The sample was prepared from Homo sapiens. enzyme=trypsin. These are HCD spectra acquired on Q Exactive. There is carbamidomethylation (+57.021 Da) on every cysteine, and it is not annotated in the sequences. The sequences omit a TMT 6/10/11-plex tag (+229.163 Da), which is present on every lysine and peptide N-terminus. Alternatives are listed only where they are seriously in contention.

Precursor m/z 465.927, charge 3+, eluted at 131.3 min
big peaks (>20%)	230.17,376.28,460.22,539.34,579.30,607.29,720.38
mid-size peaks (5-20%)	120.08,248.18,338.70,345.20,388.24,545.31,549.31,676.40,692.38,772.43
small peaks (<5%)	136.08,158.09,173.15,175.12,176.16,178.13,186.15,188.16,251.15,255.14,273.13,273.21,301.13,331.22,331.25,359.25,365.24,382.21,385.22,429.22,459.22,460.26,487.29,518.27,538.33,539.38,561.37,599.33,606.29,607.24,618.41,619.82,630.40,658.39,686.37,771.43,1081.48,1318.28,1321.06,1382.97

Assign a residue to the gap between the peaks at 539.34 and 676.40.
For a gap of 137.06, the match is histidine (H), with residue mass 137.06.

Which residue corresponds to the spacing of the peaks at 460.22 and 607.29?
The peaks are 147.07 apart, matching phenylalanine (F) with residue mass 147.07.

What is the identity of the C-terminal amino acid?
Lysine, K.

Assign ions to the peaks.
y1 +K at 376.28, y2 +Y at 539.34, y3 +H at 676.40, y3(2+) at 338.70, b1 +D at 345.20, b2 +D at 460.22, b3 +F at 607.29, b4 +L at 720.38, b5(2+) +H at 429.22, y1-NH3 at 359.25, a3 at 579.30, a4 at 692.38, int(LH) at 251.15, int(HY-CO) at 273.13, int(HY) at 301.13, immonium F at 120.08, immonium Y at 136.08, intact tag at 230.17

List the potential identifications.
DDFLHYK
Posterior probability: 99%

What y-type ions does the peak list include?
y1, y2 and y3.

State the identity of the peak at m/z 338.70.
m/z 338.70 is y3(2+): the last 3 residues (HYK), charge 2+.

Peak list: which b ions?
b1, b2, b3, b4 and b5.